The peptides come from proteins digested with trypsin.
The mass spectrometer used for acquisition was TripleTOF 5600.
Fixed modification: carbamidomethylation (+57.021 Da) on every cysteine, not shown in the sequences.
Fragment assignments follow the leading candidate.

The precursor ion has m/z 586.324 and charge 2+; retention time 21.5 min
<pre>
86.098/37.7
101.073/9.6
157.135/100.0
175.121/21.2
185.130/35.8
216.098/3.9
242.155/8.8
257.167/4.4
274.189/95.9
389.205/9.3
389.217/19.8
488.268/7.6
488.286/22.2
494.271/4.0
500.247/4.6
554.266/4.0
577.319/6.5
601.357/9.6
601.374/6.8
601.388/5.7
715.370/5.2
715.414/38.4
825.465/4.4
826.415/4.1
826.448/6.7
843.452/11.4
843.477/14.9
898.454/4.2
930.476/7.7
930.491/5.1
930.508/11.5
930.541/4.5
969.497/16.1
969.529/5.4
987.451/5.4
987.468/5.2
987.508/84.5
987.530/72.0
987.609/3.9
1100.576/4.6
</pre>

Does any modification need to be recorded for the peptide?
No, none.

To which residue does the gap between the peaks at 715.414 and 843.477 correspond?
The observed gap, 128.063, agrees with the residue mass of glutamine (Q), 128.059.

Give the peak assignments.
{"y1": 175.121, "y2": 274.189, "y3": 389.217, "y4": 488.286, "y5": 601.374, "y6": 715.414, "y7": 843.477, "y8": 930.508, "y9": 987.530, "y9++": 494.271, "b2": 185.130, "b3": 242.155, "y2-NH3": 257.167, "y7-H2O": 825.465, "y7-NH3": 826.448, "y9-H2O": 969.529, "b6-NH3": 554.266, "a2": 157.135, "p-H2O++": 577.319, "internal SQ": 216.098, "immonium L/I": 86.098, "immonium Q": 101.073}

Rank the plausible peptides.
AIGSQNLVDVR
Estimated confidence: 0.99

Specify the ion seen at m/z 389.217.
The signal at m/z 389.217 is annotated y3: the last 3 residues (DVR), charge 1+.

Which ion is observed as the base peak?
Peak m/z 157.135 -> a2: the first 2 residues (AI), charge 1+, minus CO.

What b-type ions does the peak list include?
b2 and b3.